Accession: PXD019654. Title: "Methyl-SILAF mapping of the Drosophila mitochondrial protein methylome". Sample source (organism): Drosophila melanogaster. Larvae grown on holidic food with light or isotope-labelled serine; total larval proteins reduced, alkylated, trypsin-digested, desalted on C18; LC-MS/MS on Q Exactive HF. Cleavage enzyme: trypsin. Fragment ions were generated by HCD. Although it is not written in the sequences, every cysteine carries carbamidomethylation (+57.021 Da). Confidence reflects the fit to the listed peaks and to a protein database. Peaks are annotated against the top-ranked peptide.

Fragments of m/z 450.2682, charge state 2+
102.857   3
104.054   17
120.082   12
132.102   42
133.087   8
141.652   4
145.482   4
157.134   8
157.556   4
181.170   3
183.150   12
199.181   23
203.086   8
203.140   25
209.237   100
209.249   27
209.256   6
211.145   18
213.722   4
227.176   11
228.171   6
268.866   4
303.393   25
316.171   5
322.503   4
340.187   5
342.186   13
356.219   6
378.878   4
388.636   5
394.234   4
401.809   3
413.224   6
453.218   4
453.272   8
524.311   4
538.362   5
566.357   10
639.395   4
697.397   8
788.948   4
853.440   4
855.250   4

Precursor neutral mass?
898.522 Da, which is the difference m/z − 1.00728 multiplied by 2.

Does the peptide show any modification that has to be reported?
No, nothing to report.

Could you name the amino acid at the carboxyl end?
Leucine or isoleucine, symbol L/I.

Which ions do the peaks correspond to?
- 132.102: y1
- 203.140: y2
- 199.181: a2
- 104.054: immonium M
- 342.186: PIM internal
- 227.176: b2
- 566.357: b5
- 697.397: b6
- 453.272: b4
- 413.224: PIMA internal
- 356.219: b3
- 340.187: LEP internal
- 316.171: y3-H2O
- 538.362: a5

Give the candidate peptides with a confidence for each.
LLEPIMAL
Conf.: confident